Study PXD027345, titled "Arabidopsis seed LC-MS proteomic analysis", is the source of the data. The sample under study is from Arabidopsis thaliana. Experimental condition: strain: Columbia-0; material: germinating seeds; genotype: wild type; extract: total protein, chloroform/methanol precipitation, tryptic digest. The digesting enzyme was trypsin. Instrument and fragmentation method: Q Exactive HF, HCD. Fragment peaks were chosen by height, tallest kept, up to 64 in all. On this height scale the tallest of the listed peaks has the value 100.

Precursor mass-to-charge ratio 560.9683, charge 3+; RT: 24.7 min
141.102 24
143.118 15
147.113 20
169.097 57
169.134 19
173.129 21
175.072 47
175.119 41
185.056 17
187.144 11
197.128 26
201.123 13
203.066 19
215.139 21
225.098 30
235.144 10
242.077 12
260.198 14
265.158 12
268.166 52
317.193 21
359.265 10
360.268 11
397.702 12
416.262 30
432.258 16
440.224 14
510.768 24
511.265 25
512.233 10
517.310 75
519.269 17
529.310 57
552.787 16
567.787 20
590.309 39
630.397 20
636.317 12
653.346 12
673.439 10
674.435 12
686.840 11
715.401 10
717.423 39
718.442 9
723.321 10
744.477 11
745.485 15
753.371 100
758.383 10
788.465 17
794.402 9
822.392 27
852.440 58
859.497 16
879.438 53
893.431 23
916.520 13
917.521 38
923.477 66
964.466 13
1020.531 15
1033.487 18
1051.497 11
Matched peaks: 175.119 [y1] | 317.193 [y3] | 416.262 [y4] | 517.310 [y5] | 630.397 [y6] | 717.423 [y7] | 788.465 [y8] | 859.497 [y9] | 512.233 [b4] | 723.321 [b7] | 822.392 [b8] | 893.431 [b9] | 964.466 [b10] | 1051.497 [b11] | 1033.487 [b11-H2O] | 794.402 [a8]
Proposed peptides:
* LC[Carbamidomethyl]THPGGVAASLTVAAR | 0.98
PTMs: carbamidomethylation on C2
Molecular formula: C71H121N23O22S
Calculated monoisotopic mass: 1679.8777 Da
Precursor error: +3.2 ppm
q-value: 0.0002
Measured neutral mass: 1679.883 Da
Order not shown by the fragments: L1-H4, P5-G7